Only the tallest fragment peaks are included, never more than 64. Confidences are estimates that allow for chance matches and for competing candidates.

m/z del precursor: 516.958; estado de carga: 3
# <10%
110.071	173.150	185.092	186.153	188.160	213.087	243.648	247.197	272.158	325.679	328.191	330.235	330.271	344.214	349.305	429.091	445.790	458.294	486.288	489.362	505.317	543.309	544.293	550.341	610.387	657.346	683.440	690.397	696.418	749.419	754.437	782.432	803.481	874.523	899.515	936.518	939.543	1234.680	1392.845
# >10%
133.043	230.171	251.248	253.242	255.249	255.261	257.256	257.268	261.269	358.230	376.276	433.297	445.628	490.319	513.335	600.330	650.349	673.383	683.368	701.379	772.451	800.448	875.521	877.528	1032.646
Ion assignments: 230.171 (tag ion) | 701.379 (b5) | 490.319 (y3) | 650.349 (y4) | 673.383 (a5) | 376.276 (y1) | 600.330 (b4) | 683.368 (b5-H2O) | 800.448 (b6) | 433.297 (y2) | 772.451 (a6) | 358.230 (b1) | 133.043 (immonium C(cam)) | 749.419 (y5) | 486.288 (b2) | 543.309 (b3) | 899.515 (b7) | 330.235 (a1) | 782.432 (b6-H2O) | 325.679 (y4^2) | 458.294 (a2)
ID: [TMT6plex]-QQGGTVVC[Carbamidomethyl]GGK[TMT6plex] (99%)
Chemical formula: C59[13C]8H115N17[15N]2O20S | Calculated monoisotopic mass: 1547.8496 Da | Bonds covered: 10 of 10 | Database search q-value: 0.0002 | Protein match: Alpha-aminoadipic semialdehyde dehydrogenase (A0A3Q2CLA6) | Position in protein: 393-403 | Precursor neutral mass: 1547.852 Da | Order not fixed by the main ion series: none

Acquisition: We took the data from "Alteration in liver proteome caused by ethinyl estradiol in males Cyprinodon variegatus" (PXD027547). Organism of origin: Cyprinodon variegatus. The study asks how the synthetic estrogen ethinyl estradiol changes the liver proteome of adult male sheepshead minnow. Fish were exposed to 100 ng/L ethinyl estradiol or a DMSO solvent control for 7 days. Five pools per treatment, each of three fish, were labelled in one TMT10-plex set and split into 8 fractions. The sample: run type: fraction series; material: liver; sex: male; TMT mix: 5 ethinyl estradiol 100 ng/L pools and 5 solvent control (DMSO) pools; time: 7 days exposure. For digestion, trypsin was used. These spectra were measured on LTQ Orbitrap Elite.